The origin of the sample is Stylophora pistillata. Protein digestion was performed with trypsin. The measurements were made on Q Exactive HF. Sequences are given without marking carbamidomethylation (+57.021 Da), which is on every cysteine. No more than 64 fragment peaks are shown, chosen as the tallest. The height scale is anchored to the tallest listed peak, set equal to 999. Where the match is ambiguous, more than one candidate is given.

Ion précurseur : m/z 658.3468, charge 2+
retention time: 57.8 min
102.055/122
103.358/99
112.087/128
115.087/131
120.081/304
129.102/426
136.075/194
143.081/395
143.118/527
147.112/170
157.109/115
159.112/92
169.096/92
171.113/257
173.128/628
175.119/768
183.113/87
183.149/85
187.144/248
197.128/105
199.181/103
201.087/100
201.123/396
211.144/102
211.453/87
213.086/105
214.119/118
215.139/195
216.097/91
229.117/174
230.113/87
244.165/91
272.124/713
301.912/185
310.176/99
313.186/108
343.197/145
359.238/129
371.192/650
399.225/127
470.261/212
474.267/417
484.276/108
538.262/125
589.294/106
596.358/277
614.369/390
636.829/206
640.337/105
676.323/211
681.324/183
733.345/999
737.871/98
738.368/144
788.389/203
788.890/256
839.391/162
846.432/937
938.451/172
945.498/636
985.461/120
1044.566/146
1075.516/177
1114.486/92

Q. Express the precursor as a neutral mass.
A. Take the m/z, subtract 1.00728, multiply what remains by 2, and you get 1314.679 Da.

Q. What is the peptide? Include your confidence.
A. AAEVVLGSN(+0.98)DLAR - 99%

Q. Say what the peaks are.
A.
102.055: immonium E
112.087: immonium R-NH3
115.087: a2+
143.081: b2+
143.118: int(LG-CO)
157.109: y1-H2O+
171.113: int(LG)
175.119: y1+
201.087: int(AE)
201.123: int(EV-CO)
229.117: int(EV)
272.124: b3+
343.197: a4+
359.238: y3+
371.192: b4+
399.225: int(AEVV)
470.261: b5+
474.267: y4+
589.294: y5+
676.323: y6+
733.345: y7+
846.432: y8+
945.498: y9+
1044.566: y10+

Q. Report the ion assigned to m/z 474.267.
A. m/z 474.267 = y4+; the last 4 residues (DLAR), charge 1+.

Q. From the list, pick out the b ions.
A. b2, b3, b4 and b5.

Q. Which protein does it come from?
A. Heparan-sulfate 6-O-sulfotransferase (hs6st1a, A0A2B4SE36), residues 310 to 322.

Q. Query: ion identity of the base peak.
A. Peak m/z 733.345 -> y7+: the last 7 residues (GSNDLAR), charge 1+.